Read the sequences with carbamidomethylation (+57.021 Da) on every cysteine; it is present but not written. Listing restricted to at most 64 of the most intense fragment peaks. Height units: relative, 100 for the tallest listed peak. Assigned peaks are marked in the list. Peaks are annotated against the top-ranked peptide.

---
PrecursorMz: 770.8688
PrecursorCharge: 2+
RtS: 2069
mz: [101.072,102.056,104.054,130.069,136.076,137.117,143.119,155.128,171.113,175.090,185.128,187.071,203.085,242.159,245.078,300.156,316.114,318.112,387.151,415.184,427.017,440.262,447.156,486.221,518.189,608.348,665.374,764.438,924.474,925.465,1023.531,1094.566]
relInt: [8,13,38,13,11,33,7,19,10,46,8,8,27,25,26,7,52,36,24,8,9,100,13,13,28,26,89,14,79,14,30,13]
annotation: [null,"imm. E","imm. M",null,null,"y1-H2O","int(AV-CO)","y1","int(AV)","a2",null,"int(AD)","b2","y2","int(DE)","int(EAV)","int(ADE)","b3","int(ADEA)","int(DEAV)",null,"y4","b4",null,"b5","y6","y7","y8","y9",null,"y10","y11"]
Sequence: MADEAVCVGPAPTSK(+8) [99%]
Modified residues: a heavy SILAC label on K15 | Chemical formula: C57[13C]6H105N15[15N]2O23S2 | Matched intensity: 91% | Backbone bonds with an ion: 11 of 14 | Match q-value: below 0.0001 | From protein: Propionyl-CoA carboxylase alpha chain, mitochondrial (PCCA, P05165) | Position in protein: 105-119 | Observed mass: 1539.723 Da | Order taken from the database: M1-A2, P10-A11, P12-T13

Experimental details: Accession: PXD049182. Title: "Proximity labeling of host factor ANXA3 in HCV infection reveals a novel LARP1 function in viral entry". Experimental condition: organism: Homo sapiens; hepatitis C virus; strain: Huh7.5; material: cell lysate streptavidin pull-down; extract: biotinylated proteins, streptavidin enrichment, in-gel trypsin digest. Cleaved with trypsin. The instrument was Q Exactive, and the fragmentation method was HCD.